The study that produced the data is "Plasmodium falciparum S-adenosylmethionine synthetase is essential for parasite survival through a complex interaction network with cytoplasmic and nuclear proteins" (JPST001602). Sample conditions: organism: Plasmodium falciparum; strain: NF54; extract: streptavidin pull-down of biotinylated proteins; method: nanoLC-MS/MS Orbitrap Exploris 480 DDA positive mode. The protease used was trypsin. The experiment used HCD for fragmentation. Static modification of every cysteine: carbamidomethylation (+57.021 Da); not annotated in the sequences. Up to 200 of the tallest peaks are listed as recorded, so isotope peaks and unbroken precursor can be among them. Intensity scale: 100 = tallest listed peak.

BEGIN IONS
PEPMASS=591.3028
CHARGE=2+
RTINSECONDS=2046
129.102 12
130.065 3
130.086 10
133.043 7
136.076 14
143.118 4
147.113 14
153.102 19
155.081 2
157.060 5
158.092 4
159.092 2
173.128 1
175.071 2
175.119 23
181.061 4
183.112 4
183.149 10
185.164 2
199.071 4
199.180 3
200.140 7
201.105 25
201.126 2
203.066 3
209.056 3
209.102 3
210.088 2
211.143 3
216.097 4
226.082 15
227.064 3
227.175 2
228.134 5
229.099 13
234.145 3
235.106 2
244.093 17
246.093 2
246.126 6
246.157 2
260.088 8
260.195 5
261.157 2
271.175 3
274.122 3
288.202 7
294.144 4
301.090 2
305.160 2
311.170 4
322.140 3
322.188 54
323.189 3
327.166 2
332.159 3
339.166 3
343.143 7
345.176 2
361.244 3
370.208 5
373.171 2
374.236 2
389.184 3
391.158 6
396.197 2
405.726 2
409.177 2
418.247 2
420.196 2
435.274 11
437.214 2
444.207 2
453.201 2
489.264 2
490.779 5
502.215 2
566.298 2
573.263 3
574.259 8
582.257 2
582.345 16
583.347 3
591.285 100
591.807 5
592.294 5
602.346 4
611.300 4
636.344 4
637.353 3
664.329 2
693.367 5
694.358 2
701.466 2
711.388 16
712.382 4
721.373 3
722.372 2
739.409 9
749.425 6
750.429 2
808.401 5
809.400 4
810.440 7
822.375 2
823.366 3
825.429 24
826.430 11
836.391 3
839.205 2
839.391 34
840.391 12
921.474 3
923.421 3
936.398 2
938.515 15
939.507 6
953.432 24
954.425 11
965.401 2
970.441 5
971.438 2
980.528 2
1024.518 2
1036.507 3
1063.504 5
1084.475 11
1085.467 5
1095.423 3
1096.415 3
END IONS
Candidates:
#1 ENLNEFFLR 0.99
Modifications: none; Theoretical neutral mass: 1180.5877 Da; Share of listed intensity explained: 23%; Backbone bonds with an ion: 7 of 8; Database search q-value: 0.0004; Measured neutral mass: 1180.591 Da; Residues the ladder does not order: E1-N2
Annotation: 175.119 y1, 288.202 y2, 435.274 y3, 582.345 y4, 711.388 y5, 825.429 y6, 938.515 y7, 244.093 b2, 158.092 y1-NH3, 271.175 y2-NH3, 418.247 y3-NH3, 693.367 y5-H2O, 694.358 y5-NH3, 808.401 y6-NH3, 921.474 y7-NH3, 226.082 b2-H2O, 227.064 b2-NH3, 339.166 b3-H2O, 582.257 b5-H2O, 216.097 a2, 583.347 y4 M+1, 809.400 y6-NH3 M+1, 826.430 y6 M+1